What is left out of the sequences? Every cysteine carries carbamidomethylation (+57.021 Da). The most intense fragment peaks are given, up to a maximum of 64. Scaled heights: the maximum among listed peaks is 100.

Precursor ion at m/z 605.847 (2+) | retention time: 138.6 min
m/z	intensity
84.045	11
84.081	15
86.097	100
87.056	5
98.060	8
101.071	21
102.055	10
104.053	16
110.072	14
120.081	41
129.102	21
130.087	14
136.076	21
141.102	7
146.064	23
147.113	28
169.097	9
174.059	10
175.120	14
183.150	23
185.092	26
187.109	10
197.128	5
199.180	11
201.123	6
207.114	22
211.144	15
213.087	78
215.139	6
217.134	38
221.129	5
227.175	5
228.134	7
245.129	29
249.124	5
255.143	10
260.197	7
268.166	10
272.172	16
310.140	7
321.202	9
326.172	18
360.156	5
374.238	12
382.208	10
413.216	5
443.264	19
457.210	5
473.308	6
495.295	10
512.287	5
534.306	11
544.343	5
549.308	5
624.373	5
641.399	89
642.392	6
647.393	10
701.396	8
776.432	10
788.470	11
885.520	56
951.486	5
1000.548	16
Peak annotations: y1 +K 147.113 | y2 +L 260.197 | y3 +N 374.238 | y4 +V 473.308 | y5 +A 544.343 | y6 +P 641.399 | y6++ 321.202 | y7 +F 788.470 | y8 +P 885.520 | y8++ 443.264 | y9 +D 1000.548 | y10++ +P 549.308 | b2 +LP 211.144 | b3 +D 326.172 | b9 951.486 | y1-H2O 129.102 | y1-NH3 130.087 | y6-NH3 624.373 | a2 183.150 | internal-PA-CO 141.102 | internal-PA 169.097 | internal-PD-CO 185.092 | internal-PD 213.087 | internal-PF-CO 217.134 | internal-NL 228.134 | internal-PF 245.129 | internal-PAV 268.166 | internal-PDP 310.140 | internal-DPF 360.156 | internal-PAVN 382.208 | internal-PFPA 413.216 | internal-PDPF 457.210 | internal-PAVNL 495.295 | internal-PFPAV 512.287 | K-NH3 immonium 84.081 | L/I immonium 86.097 | N immonium 87.056 | F immonium 120.081
Match: LPDPFPAVNLK - very strong
Formula: C58H91N13O15 | Matched intensity: 73% | Bonds covered: 10 of 10 | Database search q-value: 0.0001 | Source protein: Methyltransf_11 domain-containing protein (CELE_K04A8.1, Q94259) | Residues: 50-60 | Measured neutral mass: 1209.679 Da

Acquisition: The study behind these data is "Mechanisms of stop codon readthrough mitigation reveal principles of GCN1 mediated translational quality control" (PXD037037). Organisms in this study: Caenorhabditis elegans and Homo sapiens. enzyme=trypsin. Instrument: Q Exactive HF, HCD.